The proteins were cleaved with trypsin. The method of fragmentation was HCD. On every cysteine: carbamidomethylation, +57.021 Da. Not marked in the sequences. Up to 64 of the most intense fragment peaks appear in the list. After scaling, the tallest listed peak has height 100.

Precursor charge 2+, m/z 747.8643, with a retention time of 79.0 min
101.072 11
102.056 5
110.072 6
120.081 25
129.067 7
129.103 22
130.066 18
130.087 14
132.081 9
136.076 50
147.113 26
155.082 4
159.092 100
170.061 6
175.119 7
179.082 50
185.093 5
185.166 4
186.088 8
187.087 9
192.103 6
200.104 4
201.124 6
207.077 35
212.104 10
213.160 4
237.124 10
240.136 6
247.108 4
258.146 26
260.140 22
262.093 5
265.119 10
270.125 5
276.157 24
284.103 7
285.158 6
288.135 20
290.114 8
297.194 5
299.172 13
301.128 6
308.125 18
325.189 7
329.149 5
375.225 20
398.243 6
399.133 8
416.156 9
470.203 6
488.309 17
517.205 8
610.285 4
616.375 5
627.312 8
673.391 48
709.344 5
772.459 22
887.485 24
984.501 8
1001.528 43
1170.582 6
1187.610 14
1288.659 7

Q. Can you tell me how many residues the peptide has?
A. It has 12 residues.

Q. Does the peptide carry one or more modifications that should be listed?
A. Yes, the peptide bears carbamylation on the N-terminus.

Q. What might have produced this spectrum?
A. (carb)-YTWNDVGQLVEK
Chance of being right: 0.99

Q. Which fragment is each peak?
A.
mz,ion
101.072,Imm-Q
102.056,Imm-E
129.103,y1-H2O
130.087,y1-NH3
136.076,Imm-Y
147.113,y1
159.092,Imm-W
179.082,a1
185.166,int. LV-CO
186.088,int. GQ
207.077,b1
213.160,int. LV
258.146,y2-H2O
260.140,int. TW-CO
270.125,int. TW-H2O
276.157,y2
285.158,int. VGQ
288.135,int. TW
290.114,b2-H2O
299.172,int. GQL
301.128,int. WN
308.125,b2
329.149,int. NDV
375.225,y3
398.243,int. VGQL
416.156,int. WND
488.309,y4
517.205,int. TWND
673.391,y6
772.459,y7
887.485,y8
984.501,y9-NH3
1001.528,y9
1170.582,y10-NH3
1187.610,y10
1288.659,y11

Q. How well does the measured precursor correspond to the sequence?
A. Calc. m/z 747.8648, error -0.7 ppm.

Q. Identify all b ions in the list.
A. b1 and b2.